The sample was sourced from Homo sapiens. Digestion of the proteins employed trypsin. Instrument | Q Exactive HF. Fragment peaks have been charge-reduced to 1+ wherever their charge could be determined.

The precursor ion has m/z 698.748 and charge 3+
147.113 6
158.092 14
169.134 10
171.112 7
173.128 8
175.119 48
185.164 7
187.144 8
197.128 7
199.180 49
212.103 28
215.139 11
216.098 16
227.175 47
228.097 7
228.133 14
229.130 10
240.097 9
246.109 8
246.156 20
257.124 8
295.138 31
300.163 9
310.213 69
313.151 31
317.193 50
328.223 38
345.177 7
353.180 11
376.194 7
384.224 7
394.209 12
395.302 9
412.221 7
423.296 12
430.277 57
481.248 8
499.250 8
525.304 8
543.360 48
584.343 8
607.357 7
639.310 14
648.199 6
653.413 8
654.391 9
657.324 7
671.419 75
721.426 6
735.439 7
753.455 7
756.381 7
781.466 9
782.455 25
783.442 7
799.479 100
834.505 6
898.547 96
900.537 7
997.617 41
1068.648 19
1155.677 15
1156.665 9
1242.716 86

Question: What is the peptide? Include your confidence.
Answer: ILTIPNTVSSAVVQQLLAAR - almost certain, 99%

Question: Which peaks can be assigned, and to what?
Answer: 175.12 y1 +R | 246.16 y2 +A | 317.19 y3 +A | 430.28 y4 +L | 543.36 y5 +L | 671.42 y6 +Q | 799.48 y7 +Q | 898.55 y8 +V | 997.62 y9 +V | 1068.65 y10 +A | 1155.68 y11 +S | 1242.72 y12 +S | 227.18 b2 +IL | 328.22 b3 +T | 753.46 b7 | 158.09 y1-NH3 | 229.13 y2-NH3 | 300.16 y3-NH3 | 654.39 y6-NH3 | 782.46 y7-NH3 | 310.21 b3-H2O | 423.30 b4-H2O | 735.44 b7-H2O | 834.51 b8-H2O | 199.18 a2 | 171.11 int. AV | 187.14 int. LT-CO | 197.13 int. LT-H2O | 212.10 int. PN | 215.14 int. LT | 216.10 int. NT | 228.10 int. SSA-H2O | 228.13 int. VQ | 246.11 int. SSA | 257.12 int. QQ | 295.14 int. PNT-H2O | 313.15 int. PNT | 345.18 int. VSSA | 412.22 int. PNTV | 499.25 int. PNTVS

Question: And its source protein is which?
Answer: Mediator of RNA polymerase II transcription subunit 23 (MED23, Q9ULK4), residues 145 to 164.

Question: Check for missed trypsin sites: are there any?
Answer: Zero missed sites.

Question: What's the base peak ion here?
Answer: The peak at m/z 799.479 comes from y7, that is, the last 7 residues (QQLLAAR), charge 1+.

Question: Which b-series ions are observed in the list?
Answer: b2, b3 and b7.